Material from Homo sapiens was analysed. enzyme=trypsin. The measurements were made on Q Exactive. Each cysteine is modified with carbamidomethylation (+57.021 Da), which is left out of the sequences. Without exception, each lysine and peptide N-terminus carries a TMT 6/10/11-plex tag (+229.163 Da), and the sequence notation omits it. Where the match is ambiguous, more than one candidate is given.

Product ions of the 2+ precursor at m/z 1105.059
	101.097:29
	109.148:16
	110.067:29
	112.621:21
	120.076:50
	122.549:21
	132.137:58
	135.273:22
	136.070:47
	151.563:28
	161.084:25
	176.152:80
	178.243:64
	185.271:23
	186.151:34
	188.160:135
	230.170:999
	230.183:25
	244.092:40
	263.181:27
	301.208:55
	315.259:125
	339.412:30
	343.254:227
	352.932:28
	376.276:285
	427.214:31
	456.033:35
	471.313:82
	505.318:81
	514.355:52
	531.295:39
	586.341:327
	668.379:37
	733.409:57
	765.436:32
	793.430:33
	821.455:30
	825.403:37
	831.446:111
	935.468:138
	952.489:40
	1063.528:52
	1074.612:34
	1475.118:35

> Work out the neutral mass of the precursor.
(m/z − 1.00728) × 2 = 2208.103 Da.

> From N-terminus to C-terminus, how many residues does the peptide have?
14 residues in total.

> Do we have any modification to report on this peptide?
No.

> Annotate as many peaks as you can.
376.276 y1
505.318 y2
668.379 y3
831.446 y4
343.254 b1
471.313 b2
586.341 b3
733.409 b4
935.468 b6
1063.528 b7
315.259 a1
244.092 int QD
230.170 tag ion

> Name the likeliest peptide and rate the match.
LQDFSDQLSDYYEK
ID confidence: high, 99%

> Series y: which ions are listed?
y1, y2, y3 and y4.

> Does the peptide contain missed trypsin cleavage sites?
Missed sites: 0.

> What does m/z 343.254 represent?
Peak m/z 343.254 -> b1: the first residue (L), charge 1+.